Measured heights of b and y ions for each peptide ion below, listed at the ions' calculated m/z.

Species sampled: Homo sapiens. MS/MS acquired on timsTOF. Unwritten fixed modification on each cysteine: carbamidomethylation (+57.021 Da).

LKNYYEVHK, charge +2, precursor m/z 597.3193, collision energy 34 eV
<peaks>
m/z:284.172 | h:752 | annotation:y2+
m/z:356.229 | h:852 | annotation:b3+
m/z:383.240 | h:486 | annotation:y3+
m/z:512.283 | h:999 | annotation:y4+
m/z:675.346 | h:632 | annotation:y5+
m/z:838.409 | h:706 | annotation:y6+
m/z:952.452 | h:953 | annotation:y7+
m/z:1080.547 | h:293 | annotation:y8+
</peaks>

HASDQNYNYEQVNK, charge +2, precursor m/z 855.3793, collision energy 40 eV
<peaks>
m/z:653.264 | h:860 | annotation:b6+
m/z:780.389 | h:999 | annotation:y6+
m/z:816.327 | h:999 | annotation:b7+
m/z:930.370 | h:527 | annotation:b8+
m/z:1093.433 | h:791 | annotation:b9+
m/z:1299.596 | h:291 | annotation:y10+
m/z:1350.535 | h:416 | annotation:b11+
</peaks>

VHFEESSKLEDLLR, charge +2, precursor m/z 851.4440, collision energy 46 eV
<peaks>
m/z:237.135 | h:465 | annotation:b2+
m/z:384.203 | h:437 | annotation:b3+
m/z:401.287 | h:295 | annotation:y3+
m/z:513.246 | h:222 | annotation:b4+
m/z:516.314 | h:326 | annotation:y4+
m/z:642.288 | h:555 | annotation:b5+
m/z:645.357 | h:309 | annotation:y5+
m/z:729.320 | h:330 | annotation:b6+
m/z:758.441 | h:999 | annotation:y6+
m/z:816.352 | h:187 | annotation:b7+
m/z:886.536 | h:236 | annotation:y7+
m/z:944.447 | h:524 | annotation:b8+
m/z:973.568 | h:205 | annotation:y8+
m/z:1057.531 | h:173 | annotation:b9+
m/z:1060.600 | h:225 | annotation:y9+
m/z:1186.574 | h:173 | annotation:b10+
m/z:1189.642 | h:260 | annotation:y10+
m/z:1301.601 | h:146 | annotation:b11+
m/z:1318.685 | h:437 | annotation:y11+
m/z:1465.753 | h:69 | annotation:y12+
m/z:1527.769 | h:177 | annotation:b13+
</peaks>

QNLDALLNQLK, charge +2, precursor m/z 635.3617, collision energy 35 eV
<peaks>
m/z:260.197 | h:262 | annotation:y2+
m/z:356.193 | h:152 | annotation:b3+
m/z:388.255 | h:339 | annotation:y3+
m/z:471.220 | h:390 | annotation:b4+
m/z:502.298 | h:999 | annotation:y4+
m/z:542.257 | h:212 | annotation:b5+
m/z:615.382 | h:800 | annotation:y5+
m/z:655.341 | h:343 | annotation:b6+
m/z:728.466 | h:944 | annotation:y6+
m/z:768.425 | h:216 | annotation:b7+
m/z:799.504 | h:241 | annotation:y7+
m/z:914.531 | h:775 | annotation:y8+
m/z:1027.615 | h:85 | annotation:y9+
m/z:1141.658 | h:364 | annotation:y10+
</peaks>

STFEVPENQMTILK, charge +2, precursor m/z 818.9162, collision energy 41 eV
<peaks>
m/z:336.155 | h:898 | annotation:b3+
m/z:465.198 | h:999 | annotation:b4+
m/z:474.329 | h:519 | annotation:y4+
m/z:564.266 | h:645 | annotation:b5+
m/z:605.369 | h:468 | annotation:y5+
m/z:847.471 | h:683 | annotation:y7+
m/z:1073.566 | h:759 | annotation:y9+
m/z:1172.634 | h:721 | annotation:y10+
</peaks>

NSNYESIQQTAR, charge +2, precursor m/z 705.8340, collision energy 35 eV
<peaks>
m/z:479.188 | h:632 | annotation:b4+
m/z:603.321 | h:148 | annotation:y5+
m/z:716.405 | h:398 | annotation:y6+
m/z:803.437 | h:999 | annotation:y7+
m/z:932.480 | h:414 | annotation:y8+
m/z:1095.543 | h:367 | annotation:y9+
</peaks>

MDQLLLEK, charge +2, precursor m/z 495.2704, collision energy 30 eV
<peaks>
m/z:276.155 | h:972 | annotation:y2+
m/z:375.133 | h:846 | annotation:b3+
m/z:389.239 | h:999 | annotation:y3+
m/z:502.324 | h:657 | annotation:y4+
m/z:615.408 | h:567 | annotation:y5+
m/z:743.466 | h:729 | annotation:y6+
m/z:858.493 | h:414 | annotation:y7+
</peaks>

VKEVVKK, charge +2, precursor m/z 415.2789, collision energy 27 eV
<peaks>
m/z:228.171 | h:450 | annotation:b2+
m/z:275.208 | h:439 | annotation:y2+
m/z:357.213 | h:181 | annotation:b3+
m/z:374.276 | h:351 | annotation:y3+
m/z:456.282 | h:900 | annotation:b4+
m/z:473.345 | h:445 | annotation:y4+
m/z:602.387 | h:999 | annotation:y5+
m/z:730.482 | h:401 | annotation:y6+
</peaks>

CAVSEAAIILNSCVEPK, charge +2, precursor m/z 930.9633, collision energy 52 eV
<peaks>
m/z:244.166 | h:59 | annotation:y2+
m/z:373.208 | h:351 | annotation:y3+
m/z:472.277 | h:428 | annotation:y4+
m/z:547.218 | h:380 | annotation:b5+
m/z:632.307 | h:494 | annotation:y5+
m/z:719.339 | h:256 | annotation:y6+
m/z:833.382 | h:999 | annotation:y7+
m/z:946.466 | h:482 | annotation:y8+
m/z:1059.550 | h:696 | annotation:y9+
m/z:1172.634 | h:54 | annotation:y10+
m/z:1243.672 | h:190 | annotation:y11+
m/z:1314.709 | h:280 | annotation:y12+
</peaks>

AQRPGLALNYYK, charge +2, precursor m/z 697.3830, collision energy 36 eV
<peaks>
m/z:310.176 | h:266 | annotation:y2+
m/z:453.257 | h:427 | annotation:b4+
m/z:587.282 | h:999 | annotation:y4+
m/z:694.399 | h:479 | annotation:b7+
m/z:771.404 | h:156 | annotation:y6+
m/z:807.484 | h:312 | annotation:b8+
m/z:921.526 | h:289 | annotation:b9+
m/z:1084.590 | h:531 | annotation:b10+
m/z:1247.653 | h:323 | annotation:b11+
</peaks>

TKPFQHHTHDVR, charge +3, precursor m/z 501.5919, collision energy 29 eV
<peaks>
m/z:230.150 | h:283 | annotation:b2+
m/z:274.187 | h:439 | annotation:y2+
m/z:382.694 | h:492 | annotation:y6++
m/z:389.214 | h:409 | annotation:y3+
m/z:451.223 | h:336 | annotation:y7++
m/z:515.252 | h:132 | annotation:y8++
m/z:526.273 | h:219 | annotation:y4+
m/z:588.786 | h:448 | annotation:y9++
m/z:602.330 | h:258 | annotation:b5+
m/z:627.321 | h:424 | annotation:y5+
m/z:637.313 | h:999 | annotation:y10++
m/z:764.380 | h:673 | annotation:y6+
m/z:876.448 | h:375 | annotation:b7+
m/z:901.439 | h:336 | annotation:y7+
m/z:1029.497 | h:258 | annotation:y8+
</peaks>

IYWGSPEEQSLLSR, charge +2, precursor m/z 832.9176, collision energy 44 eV
<peaks>
m/z:262.151 | h:554 | annotation:y2+
m/z:463.234 | h:934 | annotation:b3+
m/z:520.255 | h:999 | annotation:b4+
m/z:832.452 | h:119 | annotation:y7+
m/z:833.383 | h:934 | annotation:b7+
m/z:1145.580 | h:640 | annotation:y10+
m/z:1202.601 | h:554 | annotation:y11+
</peaks>